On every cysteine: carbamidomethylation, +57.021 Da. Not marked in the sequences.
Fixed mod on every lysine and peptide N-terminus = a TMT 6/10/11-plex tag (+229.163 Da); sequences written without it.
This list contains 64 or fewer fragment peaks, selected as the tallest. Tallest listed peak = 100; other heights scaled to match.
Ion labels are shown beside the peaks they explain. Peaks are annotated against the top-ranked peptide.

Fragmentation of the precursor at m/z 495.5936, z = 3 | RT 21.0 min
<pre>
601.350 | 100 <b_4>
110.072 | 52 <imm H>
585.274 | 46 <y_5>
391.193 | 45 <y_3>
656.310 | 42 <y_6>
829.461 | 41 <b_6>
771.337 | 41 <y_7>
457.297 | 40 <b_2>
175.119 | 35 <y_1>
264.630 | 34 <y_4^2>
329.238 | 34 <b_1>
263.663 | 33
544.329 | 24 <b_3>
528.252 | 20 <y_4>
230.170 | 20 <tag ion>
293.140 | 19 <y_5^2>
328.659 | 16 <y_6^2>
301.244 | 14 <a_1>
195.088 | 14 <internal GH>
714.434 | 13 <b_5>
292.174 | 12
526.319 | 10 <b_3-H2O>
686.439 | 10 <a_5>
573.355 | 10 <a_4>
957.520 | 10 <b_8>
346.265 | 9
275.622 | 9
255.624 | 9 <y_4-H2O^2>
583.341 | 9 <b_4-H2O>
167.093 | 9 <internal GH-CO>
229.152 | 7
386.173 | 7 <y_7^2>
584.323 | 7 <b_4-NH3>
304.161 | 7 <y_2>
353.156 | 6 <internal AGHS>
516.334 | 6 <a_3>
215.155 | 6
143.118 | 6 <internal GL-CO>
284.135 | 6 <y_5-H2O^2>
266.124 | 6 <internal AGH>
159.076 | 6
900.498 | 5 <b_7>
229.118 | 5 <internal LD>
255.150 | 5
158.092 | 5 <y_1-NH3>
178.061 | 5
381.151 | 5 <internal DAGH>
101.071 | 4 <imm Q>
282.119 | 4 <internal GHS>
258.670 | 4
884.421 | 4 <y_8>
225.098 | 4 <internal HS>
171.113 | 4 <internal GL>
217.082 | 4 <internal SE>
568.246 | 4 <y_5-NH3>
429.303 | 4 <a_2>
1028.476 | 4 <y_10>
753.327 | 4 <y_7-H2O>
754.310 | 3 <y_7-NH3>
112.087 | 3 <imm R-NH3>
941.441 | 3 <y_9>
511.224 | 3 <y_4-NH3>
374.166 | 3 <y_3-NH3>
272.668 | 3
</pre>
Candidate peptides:
* VQSGLDAGHSER | 0.99
Modifications: only the fixed ones
Monoisotopic mass: 1483.7582 Da
Error: +0.5 ppm
Bond coverage: 11 of 11
Taxon: Rattus norvegicus
Measured neutral mass: 1483.759 Da

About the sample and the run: The sample was taken from Rattus norvegicus. Heated tissue or blood lysates processed with modified SP3, trypsin digestion, TMT10 labelling; shotgun LC-MS/MS on Q Exactive and Orbitrap Fusion Lumos. enzyme=trypsin. Fragmentation by HCD.